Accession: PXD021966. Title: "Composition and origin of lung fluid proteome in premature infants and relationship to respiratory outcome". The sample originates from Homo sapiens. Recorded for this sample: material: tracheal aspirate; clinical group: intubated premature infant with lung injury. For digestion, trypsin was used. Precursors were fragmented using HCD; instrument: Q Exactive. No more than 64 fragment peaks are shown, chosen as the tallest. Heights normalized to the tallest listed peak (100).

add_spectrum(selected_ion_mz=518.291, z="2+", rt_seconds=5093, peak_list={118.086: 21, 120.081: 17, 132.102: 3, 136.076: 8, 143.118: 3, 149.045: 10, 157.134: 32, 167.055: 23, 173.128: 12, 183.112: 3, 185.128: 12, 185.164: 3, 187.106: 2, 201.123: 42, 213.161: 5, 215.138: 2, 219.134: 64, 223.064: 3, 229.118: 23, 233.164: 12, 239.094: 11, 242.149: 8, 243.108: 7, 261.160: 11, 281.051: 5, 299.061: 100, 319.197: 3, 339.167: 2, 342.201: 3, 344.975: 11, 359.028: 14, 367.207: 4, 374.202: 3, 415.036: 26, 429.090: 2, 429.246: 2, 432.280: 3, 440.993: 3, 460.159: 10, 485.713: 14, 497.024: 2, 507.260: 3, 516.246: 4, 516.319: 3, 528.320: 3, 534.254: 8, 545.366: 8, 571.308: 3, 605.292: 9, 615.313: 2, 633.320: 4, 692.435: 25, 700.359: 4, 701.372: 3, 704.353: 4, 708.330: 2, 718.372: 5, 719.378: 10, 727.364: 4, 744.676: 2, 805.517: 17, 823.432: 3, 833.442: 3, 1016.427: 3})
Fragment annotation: y1 = 118.086 | imm. F = 120.081 | a2 = 157.134 | b2 = 185.128 | y2-H2O = 201.123 | y2 = 219.134 | b3 = 242.149 | b6 = 605.292 | b7-H2O = 700.359 | b7 = 718.372 | y8-H2O = 833.442
Leading candidate: ALGFTDIVTV (99%)
Mods: none; Elemental formula: C48H78N10O15; Monoisotopic mass: 1034.5648 Da; Backbone bonds with an ion: 6 of 9; Protein match: Integrin beta-2 (ITGB2, P05107); Position in protein: 430-439; Taxon: Homo sapiens; Observed mass: 1034.567 Da; Termini: one end was not made by the enzyme; Residues the ladder does not order: A1-L2, F4-D6